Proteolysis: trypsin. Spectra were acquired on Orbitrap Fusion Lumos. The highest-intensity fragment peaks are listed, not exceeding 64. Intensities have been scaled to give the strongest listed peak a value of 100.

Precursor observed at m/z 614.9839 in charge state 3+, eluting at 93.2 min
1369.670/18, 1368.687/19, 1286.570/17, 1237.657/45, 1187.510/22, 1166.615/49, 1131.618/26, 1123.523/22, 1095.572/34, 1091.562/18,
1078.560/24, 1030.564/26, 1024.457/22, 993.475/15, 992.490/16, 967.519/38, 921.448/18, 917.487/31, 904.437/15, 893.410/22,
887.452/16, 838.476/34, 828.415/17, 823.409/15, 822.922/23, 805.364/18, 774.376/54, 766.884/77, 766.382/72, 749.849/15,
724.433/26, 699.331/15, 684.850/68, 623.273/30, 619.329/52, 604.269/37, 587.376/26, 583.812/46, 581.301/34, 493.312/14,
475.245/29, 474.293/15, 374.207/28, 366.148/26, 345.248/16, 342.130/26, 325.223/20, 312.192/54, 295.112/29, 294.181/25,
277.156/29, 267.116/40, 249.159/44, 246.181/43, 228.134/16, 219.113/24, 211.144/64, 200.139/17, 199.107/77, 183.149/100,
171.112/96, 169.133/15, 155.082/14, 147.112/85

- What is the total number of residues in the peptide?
  Residue count: 16.

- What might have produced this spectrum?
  {"TPLYMAAQENHLEVVK": 0.99}

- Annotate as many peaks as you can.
  147.112,y1
246.181,y2
345.248,y3
474.293,y4
587.376,y5
724.433,y6
838.476,y7
967.519,y8
1095.572,y9
1166.615,y10
583.812,y10++
1237.657,y11
619.329,y11++
1368.687,y12
684.850,y12++
766.382,y13++
822.922,y14++
581.301,y15+++
199.107,b2
312.192,b3
749.849,b13++
1078.560,y9-NH3
294.181,b3-H2O
171.112,a2
183.149,internal PL-CO
211.144,internal PL
249.159,internal LY-CO
267.116,internal YM-CO
277.156,internal LY
295.112,internal YM
366.148,internal YMA
374.207,internal PLY
766.884,y13++ iso1